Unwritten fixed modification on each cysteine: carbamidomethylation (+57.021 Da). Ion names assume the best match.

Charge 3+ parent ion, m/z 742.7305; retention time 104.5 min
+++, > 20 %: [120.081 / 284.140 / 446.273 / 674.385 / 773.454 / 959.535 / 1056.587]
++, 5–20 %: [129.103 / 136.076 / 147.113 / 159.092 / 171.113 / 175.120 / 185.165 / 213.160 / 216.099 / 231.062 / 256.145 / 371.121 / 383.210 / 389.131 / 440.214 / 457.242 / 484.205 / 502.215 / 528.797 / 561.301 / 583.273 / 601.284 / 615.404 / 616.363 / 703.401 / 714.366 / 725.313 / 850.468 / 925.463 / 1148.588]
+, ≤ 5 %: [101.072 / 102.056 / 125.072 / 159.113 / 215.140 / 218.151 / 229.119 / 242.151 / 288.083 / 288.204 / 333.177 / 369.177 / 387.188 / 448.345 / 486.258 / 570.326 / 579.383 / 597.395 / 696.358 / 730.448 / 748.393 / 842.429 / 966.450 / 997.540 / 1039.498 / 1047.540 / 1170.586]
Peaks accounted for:
y1 +R	175.12
y2 +I	288.20
y4 +SA	446.27
y5 +D	561.30
y6 +L	674.39
y7 +V	773.45
y8 +W	959.54
y9 +P	1056.59
y9^2	528.80
b2 +N[+0.9840]D	231.06
b3 +G	288.08
b4 +T	389.13
b5 +L	502.22
b6 +V	601.28
b7 +L	714.37
b9 +GA	842.43
b4-H2O	371.12
b5-H2O	484.21
b6-H2O	583.27
b7-H2O	696.36
b10-H2O	925.46
int. LG	171.11
int. LV-CO	185.17
int. LV	213.16
int. TL	215.14
int. TN	216.10
int. LD	229.12
int. LGA	242.15
int. PW-CO	256.15
int. PW	284.14
int. PWV	383.21
int. DGTL	387.19
Imm-W	159.09
Suggested sequence: N[+0.9840]DGTLVLGATNIPWVLDSAIR (prob. 99%)
Modified residues: deamidation on N1
Calculated mass: 2225.1692 Da
From protein: Vacuolar protein sorting-associated protein 4A (VPS4A, Q9UN37)
Position in protein: 262-282
Species: Homo sapiens
Neutral mass: 2225.170 Da

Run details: Species sampled: Homo sapiens. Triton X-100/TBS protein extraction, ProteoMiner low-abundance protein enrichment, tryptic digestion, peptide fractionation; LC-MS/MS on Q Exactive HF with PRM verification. Experimental condition: material: bladder tissue; method: LC-MS/MS, Q Exactive HF. Frag. method: HCD.